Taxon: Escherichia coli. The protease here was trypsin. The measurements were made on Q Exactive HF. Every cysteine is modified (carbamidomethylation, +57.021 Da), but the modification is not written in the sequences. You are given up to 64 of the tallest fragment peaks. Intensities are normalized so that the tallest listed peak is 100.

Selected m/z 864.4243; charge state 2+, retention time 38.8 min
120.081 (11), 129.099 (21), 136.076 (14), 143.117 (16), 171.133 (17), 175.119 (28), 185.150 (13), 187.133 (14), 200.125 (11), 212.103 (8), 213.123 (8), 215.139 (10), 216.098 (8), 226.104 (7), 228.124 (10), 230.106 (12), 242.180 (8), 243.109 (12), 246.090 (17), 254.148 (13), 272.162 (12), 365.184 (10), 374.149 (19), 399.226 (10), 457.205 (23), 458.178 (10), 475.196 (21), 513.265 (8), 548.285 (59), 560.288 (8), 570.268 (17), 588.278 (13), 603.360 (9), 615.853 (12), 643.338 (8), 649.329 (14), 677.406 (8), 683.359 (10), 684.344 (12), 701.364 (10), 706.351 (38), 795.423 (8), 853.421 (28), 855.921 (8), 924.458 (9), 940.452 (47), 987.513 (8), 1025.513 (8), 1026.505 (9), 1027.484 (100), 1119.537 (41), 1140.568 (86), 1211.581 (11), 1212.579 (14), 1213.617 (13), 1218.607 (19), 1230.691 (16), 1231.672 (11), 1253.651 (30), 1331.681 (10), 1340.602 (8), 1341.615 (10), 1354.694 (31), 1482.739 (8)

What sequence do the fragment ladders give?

Precursor (2+) at m/z 864.4243: neutral mass 1726.834 Da.

y ladder as read from the C-terminus, with water plus a proton (19.018) as the base:
y1 175.119: +156.101 = R
y(n) 548.285: +373.166 = a gap of unknown composition
y(n) 649.329: +101.044 = T
y(n) 706.351: +57.022 = G
y(n) 853.421: +147.070 = F
y(n) 940.452: +87.031 = S
y(n) 1027.484: +87.032 = S
y(n) 1140.568: +113.084 = L/I
y(n) 1253.651: +113.083 = L/I
y(n) 1354.694: +101.043 = T
Step from the last y ion to MH+: 373.15 = a gap of unknown composition

For the b series, read from the N-terminus and start from a proton (1.007):
b2 246.090: +245.083 = a gap that could be M + N
b3 374.149: +128.059 = Q
b4 475.196: +101.047 = T
b5 588.278: +113.082 = L/I
b6 701.364: +113.086 = L/I

Result: <245.083>QTLLSSFGT<373.166>R, incomplete where a mass is shown. Leu and Ile weigh the same, so both are written L.

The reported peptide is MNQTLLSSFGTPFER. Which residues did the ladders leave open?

245.083: MN, 245.083 by calculation
373.166: PFE, 373.164 by calculation
Whole peptide: calculated 1726.835 Da, measured 1726.834.

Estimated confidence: 0.99
What each peak is:
y(1) +R 175.119
y(4) +PFE 548.285
y(5) +T 649.329
y(6) +G 706.351
y(7) +F 853.421
y(8) +S 940.452
y(9) +S 1027.484
y(10) +L 1140.568
y(11) +L 1253.651
y(12) +T 1354.694
b(2) +MN 246.090
b(3) +Q 374.149
b(4) +T 475.196
b(5) +L 588.278
b(6) +L 701.364
b(5)-H2O 570.268
b(6)-H2O 683.359
b(6)-NH3 684.344
a(5) 560.288
int TL 215.139
int NQ 243.109
imm F 120.081